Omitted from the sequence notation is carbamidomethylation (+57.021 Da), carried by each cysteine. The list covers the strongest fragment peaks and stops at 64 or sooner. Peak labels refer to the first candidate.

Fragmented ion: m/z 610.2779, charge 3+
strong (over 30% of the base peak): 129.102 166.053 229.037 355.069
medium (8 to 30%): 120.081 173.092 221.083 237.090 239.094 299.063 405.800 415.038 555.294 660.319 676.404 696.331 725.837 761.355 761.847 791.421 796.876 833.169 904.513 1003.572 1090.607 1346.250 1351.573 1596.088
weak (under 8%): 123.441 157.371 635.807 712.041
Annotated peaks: 166.053 [y1 +M[+15.9949]], 237.090 [y2 +A], 660.319 [b11^2], 725.837 [b12^2 +M], 761.355 [b13^2 +A], 796.876 [b14^2 +A], 173.092 [y2-CH4SO]
Ranking:
1. KLAEQAERYDDMAAAM[+15.9949]	probable
Modified residues: oxidation on M16
Theoretical neutral mass: 1827.8131 Da
Precursor error: -0.7 ppm
Matched intensity: 25%
Bonds covered: 5 of 15
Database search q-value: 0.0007
Protein match: 14-3-3 protein beta/alpha (YWHAB, P31946)
Protein positions: 13-28
Neutral mass: 1827.812 Da
Residues whose order the peaks leave open: K1-D11

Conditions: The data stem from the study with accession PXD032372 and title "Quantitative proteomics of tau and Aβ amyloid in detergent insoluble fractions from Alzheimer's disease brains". Derived from Homo sapiens. Conditions of this sample: material: frontal cortex; clinical group: Alzheimer's disease. Protease for the digest: Lys-N. Instrument used: Orbitrap Eclipse. Fragmentation used: HCD.